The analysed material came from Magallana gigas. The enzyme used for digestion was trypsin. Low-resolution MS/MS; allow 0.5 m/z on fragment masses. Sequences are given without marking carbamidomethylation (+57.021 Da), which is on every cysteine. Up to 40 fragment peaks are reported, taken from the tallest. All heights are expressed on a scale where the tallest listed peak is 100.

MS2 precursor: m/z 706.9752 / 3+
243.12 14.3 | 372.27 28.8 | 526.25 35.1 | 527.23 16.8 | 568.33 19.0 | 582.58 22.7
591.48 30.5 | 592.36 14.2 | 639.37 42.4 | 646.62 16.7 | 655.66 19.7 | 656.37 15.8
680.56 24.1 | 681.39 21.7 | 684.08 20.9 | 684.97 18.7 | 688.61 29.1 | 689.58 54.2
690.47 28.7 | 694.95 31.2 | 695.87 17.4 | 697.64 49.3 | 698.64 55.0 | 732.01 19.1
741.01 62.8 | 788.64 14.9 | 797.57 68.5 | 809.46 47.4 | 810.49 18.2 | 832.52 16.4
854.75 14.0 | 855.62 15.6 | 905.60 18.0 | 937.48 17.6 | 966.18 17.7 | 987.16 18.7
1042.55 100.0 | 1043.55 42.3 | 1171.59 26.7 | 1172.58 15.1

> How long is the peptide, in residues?
It contains 19 residues.

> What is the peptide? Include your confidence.
HEADDPDADSEQGILDTYK, probability 99%

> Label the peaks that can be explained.
y4 526.25 | b5 or y10-H2O++ 568.33 | b11++ 591.48 | y5 639.37 | b12++ 655.66 | b13++ 684.08 | b14-H2O++ 732.01 | b14++ 741.01 | b15-H2O++ 788.64 | b15++ 797.57 | y7 809.46 | y7 isotope 810.49 | b16++ 854.75 | b17++ 905.60 | y8 937.48 | b9 966.18 | b18++ 987.16

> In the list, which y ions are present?
y4, y5, y7 and y8.